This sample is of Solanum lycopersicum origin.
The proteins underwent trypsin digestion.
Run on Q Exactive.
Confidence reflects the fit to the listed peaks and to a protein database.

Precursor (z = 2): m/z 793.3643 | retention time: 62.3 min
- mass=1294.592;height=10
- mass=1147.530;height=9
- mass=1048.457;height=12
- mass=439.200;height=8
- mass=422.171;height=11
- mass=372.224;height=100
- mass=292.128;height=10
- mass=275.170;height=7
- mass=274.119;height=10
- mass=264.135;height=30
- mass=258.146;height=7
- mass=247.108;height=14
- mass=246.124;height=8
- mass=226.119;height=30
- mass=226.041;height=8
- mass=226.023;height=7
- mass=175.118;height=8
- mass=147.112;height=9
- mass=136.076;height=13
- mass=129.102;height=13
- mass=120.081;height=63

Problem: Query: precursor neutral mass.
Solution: Mass (neutral) 1584.714 Da, computed as (m/z − 1.00728) × 2.

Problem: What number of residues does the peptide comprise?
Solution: 13 residues.

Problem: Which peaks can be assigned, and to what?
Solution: [(147.112, "y1"), (275.170, "y2"), (372.224, "y3"), (1048.457, "y9"), (1147.530, "y10"), (1294.592, "y11"), (292.128, "b2"), (439.200, "b3"), (129.102, "y1-H2O"), (258.146, "y2-NH3"), (274.119, "b2-H2O"), (422.171, "b3-NH3"), (264.135, "a2"), (226.119, "PQ internal"), (120.081, "Imm-F"), (136.076, "Imm-Y")]

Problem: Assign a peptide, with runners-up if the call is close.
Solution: QYFVDMDDTVPQK
How sure: 99%